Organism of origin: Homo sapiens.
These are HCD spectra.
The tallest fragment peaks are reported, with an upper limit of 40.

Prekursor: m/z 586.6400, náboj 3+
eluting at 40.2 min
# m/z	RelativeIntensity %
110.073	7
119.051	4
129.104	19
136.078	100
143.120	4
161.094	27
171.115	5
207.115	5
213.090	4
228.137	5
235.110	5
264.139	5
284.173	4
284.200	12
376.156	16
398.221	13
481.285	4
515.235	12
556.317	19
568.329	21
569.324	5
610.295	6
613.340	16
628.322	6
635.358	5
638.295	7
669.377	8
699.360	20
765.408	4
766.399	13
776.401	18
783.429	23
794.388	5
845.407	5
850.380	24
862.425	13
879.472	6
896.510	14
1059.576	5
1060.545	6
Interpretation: M[+15.9949]PGVNIAYLNTGIGGHK
ID confidence: probable
Alternative assignments: none close
Theoretical neutral mass: 1756.8930 Da
Bond coverage: 9 of 16
Protein match: Transcriptional repressor p66-beta (GATAD2B, Q8WXI9)
Location: 548-564
Species: Homo sapiens
Measured neutral mass: 1756.898 Da
Order not fixed by the main ion series: M1-N5, G12-I13, H16-K17
Ion assignments: 284.173: y2, 398.221: y4, 568.329: y6, 669.377: y7, 783.429: y8, 896.510: y9, 1059.576: y10, 515.235: b5, 628.322: b6, 699.360: b7, 862.425: b8, 129.104: y1-H2O, 765.408: y8-H2O, 766.399: y8-NH3, 635.358: b7-CH4SO, 879.472: p 2+, 143.120: internal-GI-CO, 171.115: internal-GI, 207.115: internal-AY-CO, 228.137: internal-NI, 235.110: internal-AY, 481.285: internal-PGVNI, 110.073: immonium H, 136.078: immonium Y